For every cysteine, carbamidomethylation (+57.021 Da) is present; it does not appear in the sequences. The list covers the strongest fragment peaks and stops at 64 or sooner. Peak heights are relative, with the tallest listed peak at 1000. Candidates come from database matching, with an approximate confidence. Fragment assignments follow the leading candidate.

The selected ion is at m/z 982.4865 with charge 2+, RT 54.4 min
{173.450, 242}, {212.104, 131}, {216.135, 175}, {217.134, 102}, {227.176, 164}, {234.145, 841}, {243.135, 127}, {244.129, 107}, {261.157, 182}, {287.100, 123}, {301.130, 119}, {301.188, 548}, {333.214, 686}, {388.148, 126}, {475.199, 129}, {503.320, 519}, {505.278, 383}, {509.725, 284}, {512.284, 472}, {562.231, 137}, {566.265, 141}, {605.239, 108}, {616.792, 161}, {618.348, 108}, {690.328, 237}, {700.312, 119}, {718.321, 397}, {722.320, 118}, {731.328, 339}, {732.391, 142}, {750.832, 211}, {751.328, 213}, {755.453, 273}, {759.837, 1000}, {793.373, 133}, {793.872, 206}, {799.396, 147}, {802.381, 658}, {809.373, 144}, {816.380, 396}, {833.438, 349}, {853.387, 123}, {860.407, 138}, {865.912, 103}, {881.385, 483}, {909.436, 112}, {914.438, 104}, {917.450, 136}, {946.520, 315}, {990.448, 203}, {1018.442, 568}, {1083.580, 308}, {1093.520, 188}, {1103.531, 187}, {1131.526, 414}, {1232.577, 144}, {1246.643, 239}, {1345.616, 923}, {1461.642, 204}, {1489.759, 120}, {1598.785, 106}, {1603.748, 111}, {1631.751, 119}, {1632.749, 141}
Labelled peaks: 234.15 (y2+ +SK), 333.21 (y3+ +V), 503.32 (y5+ +GI), 618.35 (y6+ +D), 732.39 (y7+ +N), 833.44 (y8+ +T), 946.52 (y9+ +L), 1083.58 (y10+ +H), 1246.64 (y11+ +Y), 1489.76 (y14+ +SGV), 475.20 (b4+), 562.23 (b5+ +S), 718.32 (b7+ +GV), 881.39 (b8+ +Y), 1018.44 (b9+ +H), 509.73 (b9++), 1131.53 (b10+ +L), 566.27 (b10++), 1232.58 (b11+ +T), 616.79 (b11++), 1461.64 (b13+ +ND), 731.33 (b13++), 759.84 (b14++ +G), 1631.75 (b15+ +I), 816.38 (b15++), 865.91 (b16++ +V), 909.44 (b17++ +S), 216.14 (y2-H2O+), 700.31 (b7-H2O+), 722.32 (b13-H2O++), 750.83 (b14-H2O++), 751.33 (b14-NH3++), 690.33 (a7+), 853.39 (a8+), 990.45 (a9+), 1103.53 (a10+), 1603.75 (a15+), 244.13 (int(SGV)), 287.10 (int(NDG)), 301.13 (int(YH)), 388.15 (int(TNDG)), 1632.75 (b15+ isotope)
Possible identities:
#1 KGCESGVYHLTNDGIVSK	very strong, 99%
Mods: only the fixed ones | Calculated mass: 1962.9469 Da | Mass error: +5.9 ppm | Explained intensity: 66% | Cleavages seen: 13 of 17 | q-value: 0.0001 | Protein: dTDP-4-dehydrorhamnose reductase (rfbD, D5RFH7) | Protein positions: 215-232 | Protein's organism: Fusobacterium nucleatum | Precursor neutral mass: 1962.958 Da | Stretches of unproven order: K1-E4, G6-V7

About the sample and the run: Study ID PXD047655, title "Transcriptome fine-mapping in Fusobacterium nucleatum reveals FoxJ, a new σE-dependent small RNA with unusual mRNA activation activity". The sample is from Fusobacterium nucleatum subsp. nucleatum ATCC 23726. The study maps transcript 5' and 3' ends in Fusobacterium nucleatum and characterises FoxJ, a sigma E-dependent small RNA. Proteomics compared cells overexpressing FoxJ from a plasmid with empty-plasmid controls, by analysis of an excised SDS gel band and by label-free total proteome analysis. Experimental condition: strain: ATCC 23726; material: cells; genome: NZ_CP028109.1. The proteins had been digested by trypsin. Instrument: Orbitrap Fusion; fragmentation: HCD.